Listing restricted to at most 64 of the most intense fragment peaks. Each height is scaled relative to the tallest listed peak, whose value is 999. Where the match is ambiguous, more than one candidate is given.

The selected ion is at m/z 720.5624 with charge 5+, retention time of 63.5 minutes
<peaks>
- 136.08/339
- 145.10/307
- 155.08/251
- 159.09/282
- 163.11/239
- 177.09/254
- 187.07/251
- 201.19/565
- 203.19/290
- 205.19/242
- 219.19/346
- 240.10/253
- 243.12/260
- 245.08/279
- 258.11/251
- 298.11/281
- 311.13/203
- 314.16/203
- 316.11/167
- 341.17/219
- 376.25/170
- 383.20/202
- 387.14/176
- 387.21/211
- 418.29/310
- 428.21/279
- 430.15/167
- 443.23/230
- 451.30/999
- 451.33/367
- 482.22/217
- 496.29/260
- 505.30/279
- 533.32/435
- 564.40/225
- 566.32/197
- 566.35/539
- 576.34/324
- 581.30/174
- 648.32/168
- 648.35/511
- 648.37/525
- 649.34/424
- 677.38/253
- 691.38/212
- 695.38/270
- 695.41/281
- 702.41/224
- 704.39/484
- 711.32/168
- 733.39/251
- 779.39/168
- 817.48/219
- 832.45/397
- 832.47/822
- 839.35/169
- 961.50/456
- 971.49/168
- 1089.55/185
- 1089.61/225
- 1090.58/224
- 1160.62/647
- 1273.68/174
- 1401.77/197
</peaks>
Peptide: (+304.21)-IDDAIEQAIQWLDANQLAEADEFEDK(+304.21) (confidence 90%)
Modifications: an iTRAQ 8-plex tag on the N-terminus and an iTRAQ 8-plex tag on K26
Elemental formula: C144[13C]14H244N38[15N]2O55
Calculated monoisotopic mass: 3597.7936 Da
Precursor error: -5.0 ppm
Explained intensity: 26%
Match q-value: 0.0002
From protein: Heat shock cognate 70 kDa protein (Ahy_A04g017187, A0A445DA98)
Observed mass: 3597.776 Da
Order not shown by the fragments: A4-I5, Q7-A8, W11-D21, E22-F23, D25-K26
Ions assigned: internal EAD = 316.11 | b1 = 418.29 | b2 = 533.32 | y2 = 566.35 | b3 = 648.35 | y3-18 = 677.38 | y3 = 695.38 | b5 = 832.47 | b6 = 961.50 | y5 = 971.49 | b8 = 1160.62 | b9 = 1273.68 | b10 = 1401.77

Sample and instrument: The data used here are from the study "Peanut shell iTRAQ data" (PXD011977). The sample analysed here came from Arachis hypogaea. Sample details: run type: fraction series; material: shell; extract: high-pH reversed-phase peptide fraction; itraq channels: mixed treatment conditions. Cleaved with trypsin. Spectrometer: TripleTOF 5600.